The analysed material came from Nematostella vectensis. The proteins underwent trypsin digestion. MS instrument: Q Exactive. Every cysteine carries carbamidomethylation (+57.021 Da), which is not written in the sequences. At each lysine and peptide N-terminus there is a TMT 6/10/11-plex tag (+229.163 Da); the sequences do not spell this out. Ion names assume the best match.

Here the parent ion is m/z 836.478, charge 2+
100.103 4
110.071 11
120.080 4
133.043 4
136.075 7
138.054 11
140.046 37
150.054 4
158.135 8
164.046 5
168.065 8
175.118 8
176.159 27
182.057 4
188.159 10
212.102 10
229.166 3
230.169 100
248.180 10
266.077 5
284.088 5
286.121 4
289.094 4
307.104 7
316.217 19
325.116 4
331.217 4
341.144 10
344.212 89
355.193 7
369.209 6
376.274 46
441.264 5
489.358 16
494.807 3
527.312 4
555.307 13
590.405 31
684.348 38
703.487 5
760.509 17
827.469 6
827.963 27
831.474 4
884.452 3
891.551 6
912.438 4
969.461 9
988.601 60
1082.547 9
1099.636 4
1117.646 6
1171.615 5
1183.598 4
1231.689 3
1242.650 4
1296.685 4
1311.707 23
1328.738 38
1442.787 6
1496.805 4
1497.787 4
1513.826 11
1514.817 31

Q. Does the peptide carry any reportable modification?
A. The answer is no.

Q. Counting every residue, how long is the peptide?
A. 11 residues.

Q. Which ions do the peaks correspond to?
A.
ion	m/z
y1	376.274
y2	489.358
y3	590.405
y4	703.487
y5	760.509
y6	891.551
y7	988.601
y7(2+)	494.807
y8	1117.646
y9	1231.689
y10	1328.738
b1	344.212
b2	441.264
b3	555.307
b4	684.348
b6	912.438
b7	969.461
b8	1082.547
b9	1183.598
b10	1296.685
y8-18	1099.636
y10-17	1311.707
a1	316.217
a3	527.312
a6	884.452
precursor-18(2+)	827.469
precursor-17(2+)	827.963
int. PN	212.102
int. PMG	286.121
int. PNE	341.144
cleaved tag	230.169

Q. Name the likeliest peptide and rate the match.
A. NPNEPMGITLK
Conf.: 0.99

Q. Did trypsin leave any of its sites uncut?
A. The peptide contains none.

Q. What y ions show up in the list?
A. y1, y2, y3, y4, y5, y6, y7, y8, y9 and y10.

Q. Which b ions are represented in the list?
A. b1, b2, b3, b4, b6, b7, b8, b9 and b10.

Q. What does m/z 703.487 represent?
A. m/z 703.487 is labelled y4, which refers to the last 4 residues (ITLK), charge 1+.